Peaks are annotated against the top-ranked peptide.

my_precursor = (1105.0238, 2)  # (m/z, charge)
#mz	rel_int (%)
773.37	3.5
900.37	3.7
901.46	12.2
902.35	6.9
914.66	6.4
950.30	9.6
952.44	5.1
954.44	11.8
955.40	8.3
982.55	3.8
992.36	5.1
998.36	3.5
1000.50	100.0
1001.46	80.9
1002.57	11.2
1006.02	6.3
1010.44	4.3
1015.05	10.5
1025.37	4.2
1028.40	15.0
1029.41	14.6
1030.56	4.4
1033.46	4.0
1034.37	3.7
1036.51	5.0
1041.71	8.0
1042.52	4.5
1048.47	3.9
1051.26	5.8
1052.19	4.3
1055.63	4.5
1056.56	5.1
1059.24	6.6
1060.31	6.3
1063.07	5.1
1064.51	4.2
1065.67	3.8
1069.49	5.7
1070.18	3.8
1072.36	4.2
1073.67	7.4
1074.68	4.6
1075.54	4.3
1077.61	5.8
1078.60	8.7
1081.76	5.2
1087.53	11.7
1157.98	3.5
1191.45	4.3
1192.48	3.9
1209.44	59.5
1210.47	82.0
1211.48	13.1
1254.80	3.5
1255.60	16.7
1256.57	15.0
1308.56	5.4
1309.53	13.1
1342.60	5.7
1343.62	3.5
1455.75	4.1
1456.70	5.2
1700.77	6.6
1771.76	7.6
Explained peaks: b6 = 773.37; b7 = 901.46; b7 isotope = 902.35; y9 = 954.44; y9 isotope = 955.40; b8-H2O = 982.55; b8 = 1000.50; b8 isotope = 1001.46; y10 = 1025.37; a9 = 1069.49; y12-H2O = 1191.45; y12-H2O isotope = 1192.48; y12 = 1209.44; b11 = 1255.60; b11 isotope = 1256.57; y13 = 1308.56; b12 = 1342.60; b12 isotope = 1343.62; b13 = 1455.75
Match: [TMT6plex]-GVDSANQVPSASLDEAGAEY (0.90)
Formula: C90[13C]4H146N23[15N]O37
Monoisotopic mass: 2208.0385 Da
Backbone bonds with an ion: 7 of 19
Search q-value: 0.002
Protein: Ifit2 protein (Ifit2, Q6GTM0)
Precursor neutral mass: 2208.033 Da

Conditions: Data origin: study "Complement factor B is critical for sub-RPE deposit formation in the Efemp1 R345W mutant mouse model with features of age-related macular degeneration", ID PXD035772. Sample origin: Mus musculus. Digestion was done with trypsin. Run on Orbitrap Fusion Lumos, fragmented with CID. Fragments were measured at unit resolution, so match them within 0.5 m/z.